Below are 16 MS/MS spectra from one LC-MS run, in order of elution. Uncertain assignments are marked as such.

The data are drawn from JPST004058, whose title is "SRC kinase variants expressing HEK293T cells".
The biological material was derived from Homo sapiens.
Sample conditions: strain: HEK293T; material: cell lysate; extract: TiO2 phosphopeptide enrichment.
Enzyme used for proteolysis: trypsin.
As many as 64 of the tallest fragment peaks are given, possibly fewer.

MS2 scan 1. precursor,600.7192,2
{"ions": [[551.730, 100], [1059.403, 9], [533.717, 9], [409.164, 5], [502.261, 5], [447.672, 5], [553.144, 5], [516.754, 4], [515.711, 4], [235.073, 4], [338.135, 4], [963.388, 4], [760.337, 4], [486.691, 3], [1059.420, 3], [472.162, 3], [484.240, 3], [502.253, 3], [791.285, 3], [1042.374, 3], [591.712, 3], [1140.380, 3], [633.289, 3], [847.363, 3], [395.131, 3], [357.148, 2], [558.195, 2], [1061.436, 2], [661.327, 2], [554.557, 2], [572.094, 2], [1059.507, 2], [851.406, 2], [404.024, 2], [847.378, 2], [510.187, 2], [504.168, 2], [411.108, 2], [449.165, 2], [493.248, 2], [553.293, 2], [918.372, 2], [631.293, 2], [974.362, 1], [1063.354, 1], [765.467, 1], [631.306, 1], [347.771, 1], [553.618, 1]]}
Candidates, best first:
1) AS[+79.9663]DSEEPEEK (prob. 65%)
2) ASDS[+79.9663]EEPEEK (prob. 25%)
From protein: Endoplasmic reticulum junction formation protein lunapark (LNPK, Q9C0E8)
Position in protein: 383-392
Neutral mass: 1199.424 Da
Fragment annotation, assuming the first:
551.730 → parent-H3PO4++
760.337 → y6+
472.162 → b5-H3PO4+
484.240 → y4-H2O+
502.253 → y4+
591.712 → parent-H2O++
847.363 → y7+
631.293 → y5+

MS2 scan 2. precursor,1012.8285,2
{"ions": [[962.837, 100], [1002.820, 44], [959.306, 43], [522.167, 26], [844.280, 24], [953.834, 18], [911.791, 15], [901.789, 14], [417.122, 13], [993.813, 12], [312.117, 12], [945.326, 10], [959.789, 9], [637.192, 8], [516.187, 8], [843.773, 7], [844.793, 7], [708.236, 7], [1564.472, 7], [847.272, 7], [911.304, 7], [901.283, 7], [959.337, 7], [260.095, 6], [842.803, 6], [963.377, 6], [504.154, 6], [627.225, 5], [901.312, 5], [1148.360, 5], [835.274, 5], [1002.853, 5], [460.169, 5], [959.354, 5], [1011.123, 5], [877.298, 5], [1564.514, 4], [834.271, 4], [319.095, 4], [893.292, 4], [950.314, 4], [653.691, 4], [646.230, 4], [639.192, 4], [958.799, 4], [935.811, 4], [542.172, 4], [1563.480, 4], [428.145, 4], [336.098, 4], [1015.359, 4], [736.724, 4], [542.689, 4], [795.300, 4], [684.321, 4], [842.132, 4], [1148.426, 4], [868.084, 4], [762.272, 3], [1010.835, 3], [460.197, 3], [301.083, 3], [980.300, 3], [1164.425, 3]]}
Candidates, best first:
1) GNFC[+57.0215]C[+57.0215]EWC[+57.0215]SY[+79.9663]QT[+79.9663]PR (prob. 45%)
2) GNFC[+57.0215]C[+57.0215]EWC[+57.0215]S[+79.9663]YQT[+79.9663]PR (prob. 10%)
3) GNFC[+57.0215]C[+57.0215]EWC[+57.0215]S[+79.9663]Y[+79.9663]QTPR (prob. 5%)
4) something else (prob. 40%)
Neutral mass: 2023.642 Da
Fragment annotation, assuming the first:
911.304 → y6+
893.292 → y6-H2O+
639.192 → b5+

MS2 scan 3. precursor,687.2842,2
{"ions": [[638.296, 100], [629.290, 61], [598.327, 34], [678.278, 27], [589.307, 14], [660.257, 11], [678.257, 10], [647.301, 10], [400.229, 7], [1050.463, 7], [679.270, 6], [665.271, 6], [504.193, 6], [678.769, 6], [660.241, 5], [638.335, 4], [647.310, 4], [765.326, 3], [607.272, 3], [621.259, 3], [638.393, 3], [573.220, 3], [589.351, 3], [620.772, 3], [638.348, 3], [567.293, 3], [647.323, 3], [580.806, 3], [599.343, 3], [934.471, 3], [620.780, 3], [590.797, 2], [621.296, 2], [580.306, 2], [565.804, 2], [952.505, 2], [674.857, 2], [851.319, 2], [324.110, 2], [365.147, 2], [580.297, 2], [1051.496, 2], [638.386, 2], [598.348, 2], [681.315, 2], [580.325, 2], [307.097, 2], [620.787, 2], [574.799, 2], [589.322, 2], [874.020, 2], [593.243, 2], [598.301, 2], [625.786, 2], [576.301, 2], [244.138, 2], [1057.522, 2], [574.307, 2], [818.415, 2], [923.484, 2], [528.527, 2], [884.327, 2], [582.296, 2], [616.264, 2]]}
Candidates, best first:
1) RS[+79.9663]PTSS[+79.9663]PTPQR (prob. 85%)
2) something else (prob. 15%)
Precursor mass error: +0.1 ppm
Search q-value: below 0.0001
From protein: Dynamin-1 (DNM1, Q05193)
Position in protein: 773-783
Neutral mass: 1372.554 Da
Order taken from the database: R1-S2, P3-S5, P7-T8, P9-R11
Fragment annotation:
638.296 → parent-H3PO4++
598.327 → y5+
678.278 → parent-H2O++
678.257 → b6-H3PO4+
400.229 → y3+
1050.463 → y9+
679.270 → parent-NH3++ isotope
504.193 → b4-H2O+
678.769 → parent-NH3++
765.326 → y6+
324.110 → b2+
580.325 → y5-H2O+

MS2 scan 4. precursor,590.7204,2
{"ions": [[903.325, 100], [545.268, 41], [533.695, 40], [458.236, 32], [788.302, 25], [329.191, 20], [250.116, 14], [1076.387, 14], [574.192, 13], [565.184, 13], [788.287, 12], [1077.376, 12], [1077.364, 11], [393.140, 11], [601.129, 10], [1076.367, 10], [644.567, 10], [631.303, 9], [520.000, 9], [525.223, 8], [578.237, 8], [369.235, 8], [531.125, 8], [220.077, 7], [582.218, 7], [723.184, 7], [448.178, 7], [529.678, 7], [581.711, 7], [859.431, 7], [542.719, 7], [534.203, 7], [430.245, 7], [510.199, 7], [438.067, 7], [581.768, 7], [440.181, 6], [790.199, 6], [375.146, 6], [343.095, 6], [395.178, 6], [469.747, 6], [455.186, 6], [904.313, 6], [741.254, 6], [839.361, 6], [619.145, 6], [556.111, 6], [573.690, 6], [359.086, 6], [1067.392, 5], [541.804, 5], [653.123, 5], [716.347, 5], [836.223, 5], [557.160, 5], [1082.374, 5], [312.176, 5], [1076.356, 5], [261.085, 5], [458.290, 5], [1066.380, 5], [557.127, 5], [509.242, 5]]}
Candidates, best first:
1) NYDY[+79.9663]SEPGR (prob. 99%)
Precursor mass error: +2.4 ppm
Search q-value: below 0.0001
From protein: Ubiquitin carboxyl-terminal hydrolase 15 (USP15, Q9Y4E8)
Position in protein: 273-281
Neutral mass: 1179.426 Da
Order taken from the database: P7-R9
Fragment annotation:
903.325 → y7+
545.268 → y5+
533.695 → y8++
458.236 → y4+
788.302 → y6+
329.191 → y3+
250.116 → a2+
393.140 → b3+
582.218 → parent-H2O++ isotope
581.711 → parent-H2O++
619.145 → b4-NH3+
1067.392 → y8+ isotope
261.085 → b2-NH3+
1066.380 → y8+

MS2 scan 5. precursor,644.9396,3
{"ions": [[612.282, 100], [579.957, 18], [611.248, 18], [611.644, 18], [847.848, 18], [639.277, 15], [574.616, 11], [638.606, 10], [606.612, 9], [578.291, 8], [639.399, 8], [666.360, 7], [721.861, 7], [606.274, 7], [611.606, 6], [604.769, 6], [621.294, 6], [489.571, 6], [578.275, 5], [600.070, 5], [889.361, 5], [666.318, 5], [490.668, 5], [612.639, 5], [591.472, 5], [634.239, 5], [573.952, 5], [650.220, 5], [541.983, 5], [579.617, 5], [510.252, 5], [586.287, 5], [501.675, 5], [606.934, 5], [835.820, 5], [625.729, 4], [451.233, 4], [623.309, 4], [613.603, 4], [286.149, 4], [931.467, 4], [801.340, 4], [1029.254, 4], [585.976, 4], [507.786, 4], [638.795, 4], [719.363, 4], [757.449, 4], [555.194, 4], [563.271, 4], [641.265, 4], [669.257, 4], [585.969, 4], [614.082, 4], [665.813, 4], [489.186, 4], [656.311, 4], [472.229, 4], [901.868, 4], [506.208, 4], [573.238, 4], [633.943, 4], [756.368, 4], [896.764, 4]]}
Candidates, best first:
1) RS[+79.9663]SLSS[+79.9663]HSHQSQIYR (prob. 25%)
2) RS[+79.9663]S[+79.9663]LSSHSHQSQIYR (prob. 15%)
3) RS[+79.9663]SLSSHS[+79.9663]HQSQIYR (prob. 15%)
4) RS[+79.9663]SLS[+79.9663]SHSHQSQIYR (prob. 10%)
5) something else (prob. 35%)
Neutral mass: 1931.797 Da
Fragment annotation, assuming the first:
612.282 → parent-H3PO4+++
611.248 → b5+
639.277 → parent-NH3+++
578.291 → y9++
666.360 → y5+
634.239 → b10++
501.675 → b8++
625.729 → b10-NH3++
931.467 → y7+
656.311 → y11-H3PO4++
506.208 → b4-H2O+
756.368 → y13-H3PO4++

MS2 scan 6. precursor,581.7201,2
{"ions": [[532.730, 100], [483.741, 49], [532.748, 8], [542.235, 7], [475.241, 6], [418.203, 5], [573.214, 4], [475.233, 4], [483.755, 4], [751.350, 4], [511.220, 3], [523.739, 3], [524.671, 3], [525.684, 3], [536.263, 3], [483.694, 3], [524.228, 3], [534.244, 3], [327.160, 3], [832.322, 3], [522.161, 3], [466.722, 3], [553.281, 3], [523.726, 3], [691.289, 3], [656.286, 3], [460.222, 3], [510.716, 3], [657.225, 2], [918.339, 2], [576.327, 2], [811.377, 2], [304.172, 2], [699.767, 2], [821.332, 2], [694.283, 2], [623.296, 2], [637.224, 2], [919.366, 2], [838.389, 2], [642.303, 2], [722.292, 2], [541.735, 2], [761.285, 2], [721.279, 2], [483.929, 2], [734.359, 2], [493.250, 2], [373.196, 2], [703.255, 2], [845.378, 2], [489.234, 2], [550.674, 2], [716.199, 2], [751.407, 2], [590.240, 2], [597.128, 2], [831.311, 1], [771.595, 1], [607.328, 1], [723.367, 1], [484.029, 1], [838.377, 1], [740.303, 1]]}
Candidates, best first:
1) RFS[+79.9663]YSQS[+79.9663]K (prob. 90%)
2) RFSYS[+79.9663]QS[+79.9663]K (prob. 5%)
Precursor mass error: -0.1 ppm
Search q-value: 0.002
From protein: Serine/arginine-rich splicing factor 12 (SRSF12, Q8WXF0)
Position in protein: 144-151
Neutral mass: 1161.426 Da
Order taken from the database: R1-F2, S3-S5, Q6-K8
Fragment annotation, assuming the first:
532.730 → parent-H3PO4++
573.214 → parent-NH3++
751.350 → b6-H3PO4+
536.263 → b4-H3PO4+
918.339 → b7-H3PO4+
304.172 → b2+
623.296 → b5-H3PO4+
761.285 → y6-H3PO4+
721.279 → b5+
373.196 → b3-H3PO4+
703.255 → b5-H2O+
831.311 → b6-H2O+

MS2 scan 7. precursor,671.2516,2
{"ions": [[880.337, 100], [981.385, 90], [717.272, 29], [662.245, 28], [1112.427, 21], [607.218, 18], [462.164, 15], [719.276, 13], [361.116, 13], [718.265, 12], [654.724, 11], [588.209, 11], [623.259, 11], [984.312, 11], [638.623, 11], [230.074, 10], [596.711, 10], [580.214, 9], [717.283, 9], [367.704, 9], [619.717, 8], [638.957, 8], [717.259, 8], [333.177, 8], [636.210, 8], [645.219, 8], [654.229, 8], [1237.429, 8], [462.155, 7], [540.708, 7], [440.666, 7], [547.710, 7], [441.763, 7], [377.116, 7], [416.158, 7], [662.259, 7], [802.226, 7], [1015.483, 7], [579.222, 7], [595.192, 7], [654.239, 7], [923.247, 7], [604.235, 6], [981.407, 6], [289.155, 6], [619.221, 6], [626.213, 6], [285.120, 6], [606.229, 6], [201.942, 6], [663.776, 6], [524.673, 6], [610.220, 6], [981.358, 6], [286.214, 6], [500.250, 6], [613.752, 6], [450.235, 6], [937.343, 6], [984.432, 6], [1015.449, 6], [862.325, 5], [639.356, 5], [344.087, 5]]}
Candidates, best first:
1) NDMTYNY[+79.9663]ANR (prob. 90%)
Precursor mass error: +2.2 ppm
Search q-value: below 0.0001
From protein: AT-rich interactive domain-containing protein 1A (ARID1A, O14497)
Position in protein: 1502-1511
Neutral mass: 1340.489 Da
Order taken from the database: N1-D2, N6-R10
Fragment annotation:
880.337 → y6+
981.385 → y7+
717.272 → y5+
662.245 → parent-H2O++
1112.427 → y8+
607.218 → b5-H2O+
462.164 → b4+
361.116 → b3+
230.074 → b2+
440.666 → y6++
547.710 → y8-H2O++
344.087 → b3-NH3+

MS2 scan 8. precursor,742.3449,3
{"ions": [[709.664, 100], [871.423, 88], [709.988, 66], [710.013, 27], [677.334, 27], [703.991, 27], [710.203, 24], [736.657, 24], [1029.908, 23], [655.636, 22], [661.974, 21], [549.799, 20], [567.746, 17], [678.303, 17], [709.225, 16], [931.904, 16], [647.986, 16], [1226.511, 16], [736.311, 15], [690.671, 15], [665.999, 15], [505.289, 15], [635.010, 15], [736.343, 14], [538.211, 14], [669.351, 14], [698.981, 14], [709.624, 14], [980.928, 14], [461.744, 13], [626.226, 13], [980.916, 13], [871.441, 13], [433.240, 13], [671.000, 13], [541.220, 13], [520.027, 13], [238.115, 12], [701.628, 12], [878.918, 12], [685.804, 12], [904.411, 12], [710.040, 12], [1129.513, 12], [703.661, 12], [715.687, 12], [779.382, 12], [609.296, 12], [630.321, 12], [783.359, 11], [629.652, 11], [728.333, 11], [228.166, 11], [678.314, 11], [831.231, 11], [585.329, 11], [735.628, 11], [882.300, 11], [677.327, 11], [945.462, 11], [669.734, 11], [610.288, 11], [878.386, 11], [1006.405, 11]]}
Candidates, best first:
1) S[+79.9663]RSGSSQELDVKPSASPQER (prob. 25%)
2) SRSGS[+79.9663]SQELDVKPSASPQER (prob. 15%)
3) SRS[+79.9663]GSSQELDVKPSASPQER (prob. 10%)
4) SRSGSS[+79.9663]QELDVKPSASPQER (prob. 10%)
5) something else (prob. 40%)
Neutral mass: 2224.013 Da
Fragment annotation, assuming the first:
871.423 → y8+
677.334 → b13-H3PO4++
736.657 → parent-NH3+++
549.799 → y10++
1226.511 → b11+
736.343 → parent-H2O+++
882.300 → b8-NH3+

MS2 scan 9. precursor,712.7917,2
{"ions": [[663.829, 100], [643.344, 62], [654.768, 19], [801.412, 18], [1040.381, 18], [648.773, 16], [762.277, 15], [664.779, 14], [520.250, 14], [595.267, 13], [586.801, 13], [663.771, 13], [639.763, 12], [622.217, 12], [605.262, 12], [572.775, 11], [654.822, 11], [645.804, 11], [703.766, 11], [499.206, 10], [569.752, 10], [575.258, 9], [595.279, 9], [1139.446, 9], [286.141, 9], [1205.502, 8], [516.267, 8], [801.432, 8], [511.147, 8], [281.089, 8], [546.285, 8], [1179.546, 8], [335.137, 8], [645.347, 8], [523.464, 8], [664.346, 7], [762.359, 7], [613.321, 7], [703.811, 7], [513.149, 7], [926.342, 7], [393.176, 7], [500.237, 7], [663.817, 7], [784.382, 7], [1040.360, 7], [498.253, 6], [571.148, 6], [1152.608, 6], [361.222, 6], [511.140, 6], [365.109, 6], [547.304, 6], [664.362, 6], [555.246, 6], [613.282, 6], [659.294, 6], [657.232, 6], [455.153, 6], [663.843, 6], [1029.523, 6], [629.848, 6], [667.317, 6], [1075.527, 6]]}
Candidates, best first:
1) GEVVDYSEQY[+79.9663]R (prob. 65%)
2) GEVVDY[+79.9663]SEQYR (prob. 10%)
3) GEVVDYS[+79.9663]EQYR (prob. 10%)
From protein: Histone acetyltransferase KAT6A (KAT6A, Q92794)
Position in protein: 428-438
Neutral mass: 1423.569 Da
Fragment annotation, assuming the first:
1040.381 → y7+
762.277 → y5+
1139.446 → y8+
286.141 → b3+
500.237 → b5+

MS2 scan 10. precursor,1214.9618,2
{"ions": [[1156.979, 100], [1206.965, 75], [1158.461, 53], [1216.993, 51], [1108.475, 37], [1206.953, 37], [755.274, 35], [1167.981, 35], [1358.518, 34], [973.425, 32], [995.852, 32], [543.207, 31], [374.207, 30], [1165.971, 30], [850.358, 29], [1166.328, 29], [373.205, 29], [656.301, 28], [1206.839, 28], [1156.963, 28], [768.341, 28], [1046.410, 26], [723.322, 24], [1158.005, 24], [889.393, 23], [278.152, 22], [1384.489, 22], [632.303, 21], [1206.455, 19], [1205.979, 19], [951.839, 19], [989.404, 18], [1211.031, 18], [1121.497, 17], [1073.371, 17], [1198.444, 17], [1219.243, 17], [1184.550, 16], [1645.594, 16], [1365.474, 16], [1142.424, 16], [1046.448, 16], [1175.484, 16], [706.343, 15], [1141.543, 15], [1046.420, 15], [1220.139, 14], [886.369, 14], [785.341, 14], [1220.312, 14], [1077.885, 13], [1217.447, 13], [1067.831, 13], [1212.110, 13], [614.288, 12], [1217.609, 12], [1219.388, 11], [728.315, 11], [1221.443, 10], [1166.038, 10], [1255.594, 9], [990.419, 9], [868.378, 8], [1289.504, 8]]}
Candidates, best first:
1) IYYSEETSS[+79.9663]DQGNEDEEEPK (prob. 65%)
2) IYYSEETS[+79.9663]SDQGNEDEEEPK (prob. 15%)
3) IYYSEET[+79.9663]SSDQGNEDEEEPK (prob. 5%)
From protein: 1-phosphatidylinositol 4,5-bisphosphate phosphodiesterase gamma-1 (PLCG1, P19174)
Position in protein: 517-536
Neutral mass: 2427.909 Da
Fragment annotation, assuming the first:
1206.953 → parent-NH3++ isotope
1358.518 → y12-H3PO4+
973.425 → b8+
543.207 → internal YYSE
1165.971 → parent-H3PO4++
373.205 → y3+
656.301 → b5+
1206.455 → parent-NH3++
1205.979 → parent-H2O++
951.839 → y16++
989.404 → y8+
1365.474 → b11-H2O+
1046.420 → y9+
886.369 → b7+
785.341 → b6+
728.315 → y6-H2O+
868.378 → b7-H2O+
1289.504 → y11+

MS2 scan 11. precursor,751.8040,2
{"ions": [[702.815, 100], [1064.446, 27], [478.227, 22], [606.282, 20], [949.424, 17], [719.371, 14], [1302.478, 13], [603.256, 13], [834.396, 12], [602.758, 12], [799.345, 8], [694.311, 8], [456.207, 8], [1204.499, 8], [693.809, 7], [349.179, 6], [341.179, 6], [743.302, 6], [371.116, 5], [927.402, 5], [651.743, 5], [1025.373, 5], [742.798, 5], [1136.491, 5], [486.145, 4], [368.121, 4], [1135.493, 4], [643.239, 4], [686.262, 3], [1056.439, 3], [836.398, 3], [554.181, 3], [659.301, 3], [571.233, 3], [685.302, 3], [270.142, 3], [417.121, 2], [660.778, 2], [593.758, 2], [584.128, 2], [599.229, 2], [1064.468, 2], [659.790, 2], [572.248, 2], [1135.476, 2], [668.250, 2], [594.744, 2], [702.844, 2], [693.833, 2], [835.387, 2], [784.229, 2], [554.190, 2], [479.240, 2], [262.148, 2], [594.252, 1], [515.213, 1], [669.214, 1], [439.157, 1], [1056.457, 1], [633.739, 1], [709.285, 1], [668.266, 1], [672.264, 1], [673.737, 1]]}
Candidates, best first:
1) SIS[+79.9663]ADDDLQESSR (prob. 99%)
Precursor mass error: +0.1 ppm
From protein: Negative elongation factor E (NELFE, P18615)
Position in protein: 113-125
Neutral mass: 1501.593 Da
Order taken from the database: S1-I2, S12-R13
Fragment annotation:
702.815 → parent-H3PO4++
1064.446 → y9+
478.227 → y4+
606.282 → y5+
949.424 → y8+
719.371 → y6+
1302.478 → y11+
603.256 → y11-H3PO4++ isotope
834.396 → y7+
602.758 → y11-H3PO4++
799.345 → b8-H3PO4+
456.207 → b5-H3PO4+
1204.499 → y11-H3PO4+
349.179 → y3+
341.179 → b4-H3PO4+
743.302 → parent-NH3++
927.402 → b9-H3PO4+
651.743 → y11++
1025.373 → b9+
742.798 → parent-H2O++
1136.491 → y10+ isotope
368.121 → b3+
1135.493 → y10+
643.239 → y11-NH3++
686.262 → b7-H3PO4+
1056.439 → b10-H3PO4+
659.301 → y12-H3PO4++
571.233 → b6-H3PO4+
270.142 → b3-H3PO4+
417.121 → internal ADDD
784.229 → b7+
554.190 → b5+
262.148 → y2+
669.214 → b6+
439.157 → b4+

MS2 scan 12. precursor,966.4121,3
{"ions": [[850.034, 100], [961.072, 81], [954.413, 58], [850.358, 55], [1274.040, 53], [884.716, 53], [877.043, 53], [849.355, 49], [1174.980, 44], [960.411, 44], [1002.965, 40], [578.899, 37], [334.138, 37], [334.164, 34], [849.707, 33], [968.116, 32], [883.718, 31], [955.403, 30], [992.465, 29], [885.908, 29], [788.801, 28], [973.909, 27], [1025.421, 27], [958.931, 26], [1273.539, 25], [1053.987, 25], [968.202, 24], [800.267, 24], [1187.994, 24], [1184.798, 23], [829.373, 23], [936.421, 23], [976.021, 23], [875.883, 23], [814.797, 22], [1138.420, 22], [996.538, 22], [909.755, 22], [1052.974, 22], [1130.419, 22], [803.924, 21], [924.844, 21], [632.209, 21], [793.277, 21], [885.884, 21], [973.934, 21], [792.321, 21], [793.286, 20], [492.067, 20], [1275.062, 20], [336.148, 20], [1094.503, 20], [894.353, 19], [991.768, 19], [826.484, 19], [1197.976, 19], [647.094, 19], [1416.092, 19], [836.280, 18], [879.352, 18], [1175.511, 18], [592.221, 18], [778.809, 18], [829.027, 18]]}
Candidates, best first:
1) YSTPTY[+79.9663]TGGQSESHVQSASEDTVTER (prob. 55%)
2) something else (prob. 45%)
Neutral mass: 2896.214 Da
Fragment annotation:
1274.040 → y23++ isotope
849.355 → y23+++
960.411 → parent-H2O+++
334.138 → b3-H2O+
788.801 → b14++
1273.539 → y23++
829.373 → y15-NH3++
936.421 → y8+
1138.420 → b21-NH3++
1052.974 → y20++
793.277 → b6+
973.934 → y18++
1094.503 → y10+

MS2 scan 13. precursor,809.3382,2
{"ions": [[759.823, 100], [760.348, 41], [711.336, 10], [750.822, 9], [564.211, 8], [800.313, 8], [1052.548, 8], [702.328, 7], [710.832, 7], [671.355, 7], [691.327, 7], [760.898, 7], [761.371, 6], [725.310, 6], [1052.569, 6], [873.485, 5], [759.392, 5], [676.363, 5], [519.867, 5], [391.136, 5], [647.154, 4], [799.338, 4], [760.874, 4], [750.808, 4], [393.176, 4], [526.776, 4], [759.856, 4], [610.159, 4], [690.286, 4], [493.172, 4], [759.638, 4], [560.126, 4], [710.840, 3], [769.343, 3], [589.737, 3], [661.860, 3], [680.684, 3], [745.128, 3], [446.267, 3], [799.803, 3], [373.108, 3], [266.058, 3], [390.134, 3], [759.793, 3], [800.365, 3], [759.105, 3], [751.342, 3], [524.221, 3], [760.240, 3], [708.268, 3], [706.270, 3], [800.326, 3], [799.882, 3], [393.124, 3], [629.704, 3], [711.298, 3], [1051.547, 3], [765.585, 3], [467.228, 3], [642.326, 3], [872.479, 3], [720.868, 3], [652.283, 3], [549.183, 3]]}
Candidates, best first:
1) RLSS[+79.9663]QFENSVY[+79.9663]K (prob. 30%)
2) RLS[+79.9663]SQFENSVY[+79.9663]K (prob. 30%)
3) RLSS[+79.9663]QFENS[+79.9663]VYK (prob. 15%)
4) RLS[+79.9663]SQFENS[+79.9663]VYK (prob. 10%)
From protein: MORC family CW-type zinc finger protein 3 (MORC3, Q14149)
Position in protein: 558-569
Neutral mass: 1616.662 Da
Fragment annotation, assuming the first:
760.348 → parent-H3PO4++
799.338 → b6+
690.286 → y5+
524.221 → b4+
800.326 → parent-H2O++
652.283 → b5+

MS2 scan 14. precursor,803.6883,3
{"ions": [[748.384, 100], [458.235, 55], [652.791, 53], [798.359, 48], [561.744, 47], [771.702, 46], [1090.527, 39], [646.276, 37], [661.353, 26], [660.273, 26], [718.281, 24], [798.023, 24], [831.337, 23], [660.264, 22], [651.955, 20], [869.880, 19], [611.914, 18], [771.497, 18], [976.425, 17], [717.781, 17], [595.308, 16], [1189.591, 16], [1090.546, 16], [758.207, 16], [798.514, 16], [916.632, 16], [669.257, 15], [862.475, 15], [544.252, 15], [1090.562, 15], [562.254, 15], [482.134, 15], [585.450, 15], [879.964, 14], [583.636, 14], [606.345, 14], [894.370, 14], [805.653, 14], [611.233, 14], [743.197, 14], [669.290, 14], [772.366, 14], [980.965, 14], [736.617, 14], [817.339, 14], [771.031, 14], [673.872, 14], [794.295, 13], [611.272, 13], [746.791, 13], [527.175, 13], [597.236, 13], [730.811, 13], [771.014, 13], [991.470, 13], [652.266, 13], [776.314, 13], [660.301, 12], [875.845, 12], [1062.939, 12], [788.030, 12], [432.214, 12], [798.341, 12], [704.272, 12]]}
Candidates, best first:
1) REGPGS[+79.9663]EPDSQVDGGLSGASLGEK (prob. 30%)
2) REGPGSEPDS[+79.9663]QVDGGLSGASLGEK (prob. 25%)
3) something else (prob. 45%)
Neutral mass: 2408.043 Da
Fragment annotation, assuming the first:
748.384 → y8+
798.359 → parent-NH3+++ isotope
561.744 → b11-H3PO4++
661.353 → y7+
718.281 → b13++ isotope
798.023 → parent-NH3+++
831.337 → b16++
660.264 → b12++
976.425 → y20-H2O++
717.781 → b13++
595.308 → y13++
1189.591 → y13+
1090.546 → y12+
894.370 → b18-H2O++
771.031 → parent-H3PO4+++
611.272 → b12-H3PO4++

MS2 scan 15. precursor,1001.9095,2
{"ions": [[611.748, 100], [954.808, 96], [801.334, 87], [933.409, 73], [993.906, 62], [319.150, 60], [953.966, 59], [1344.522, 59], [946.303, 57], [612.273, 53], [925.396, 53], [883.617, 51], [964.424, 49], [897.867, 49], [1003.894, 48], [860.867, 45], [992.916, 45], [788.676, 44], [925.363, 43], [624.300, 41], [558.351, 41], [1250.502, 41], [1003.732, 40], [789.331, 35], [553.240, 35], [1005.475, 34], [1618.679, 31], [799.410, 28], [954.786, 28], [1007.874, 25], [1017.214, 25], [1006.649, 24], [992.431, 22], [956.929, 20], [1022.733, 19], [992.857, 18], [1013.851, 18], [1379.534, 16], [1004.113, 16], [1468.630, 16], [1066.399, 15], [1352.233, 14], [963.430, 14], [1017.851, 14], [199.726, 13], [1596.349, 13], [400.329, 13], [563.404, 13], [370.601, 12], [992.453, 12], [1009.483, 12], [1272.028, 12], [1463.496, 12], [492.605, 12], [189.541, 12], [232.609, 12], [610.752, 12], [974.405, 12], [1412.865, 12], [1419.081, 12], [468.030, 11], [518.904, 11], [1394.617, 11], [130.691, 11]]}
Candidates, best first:
1) HAQDTAEGDDVTY[+79.9663]MLEK (prob. 90%)
Precursor mass error: +0.9 ppm
From protein: CTTNBP2 N-terminal-like protein (CTTNBP2NL, Q9P2B4)
Position in protein: 122-138
Neutral mass: 2001.804 Da
Order taken from the database: H1-A2, Q3-T5, G8-D9, V11-K17
Fragment annotation:
611.748 → b12-H2O++
319.150 → b3-H2O+
897.867 → y15++
992.916 → parent-H2O++
925.363 → b9+
1250.502 → y10+
553.240 → b5+
1379.534 → y11+
963.430 → y7+

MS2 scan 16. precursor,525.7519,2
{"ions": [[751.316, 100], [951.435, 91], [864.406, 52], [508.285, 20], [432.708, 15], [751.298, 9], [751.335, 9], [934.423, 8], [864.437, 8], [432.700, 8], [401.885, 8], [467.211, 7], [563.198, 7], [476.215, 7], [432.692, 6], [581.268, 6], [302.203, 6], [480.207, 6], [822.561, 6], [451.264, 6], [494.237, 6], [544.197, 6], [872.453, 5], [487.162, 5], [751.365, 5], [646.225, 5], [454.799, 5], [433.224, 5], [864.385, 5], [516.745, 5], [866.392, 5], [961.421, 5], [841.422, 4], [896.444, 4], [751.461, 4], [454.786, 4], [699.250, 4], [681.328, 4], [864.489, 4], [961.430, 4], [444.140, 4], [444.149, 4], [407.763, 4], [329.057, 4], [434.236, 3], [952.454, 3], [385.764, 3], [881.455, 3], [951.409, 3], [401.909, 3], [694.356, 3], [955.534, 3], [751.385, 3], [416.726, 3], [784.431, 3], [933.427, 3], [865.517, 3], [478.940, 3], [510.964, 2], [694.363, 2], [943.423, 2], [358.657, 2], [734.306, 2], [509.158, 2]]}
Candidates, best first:
1) VSLY[+79.9663]GYLR (prob. 98%)
Precursor mass error: -5.2 ppm
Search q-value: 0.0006
From protein: Ribosome biogenesis protein BMS1 homolog (BMS1, Q14692)
Position in protein: 280-287
Neutral mass: 1049.489 Da
Order taken from the database: Y6-R8
Fragment annotation:
751.316 → y5+
951.435 → y7+
864.406 → y6+
508.285 → y4+
432.708 → y6++
934.423 → y7-NH3+
467.211 → y7-H2O++
476.215 → y7++
451.264 → y3+
516.745 → parent-H2O++
444.149 → internal SLY[+79.9663]
434.236 → y3-NH3+
933.427 → y7-H2O+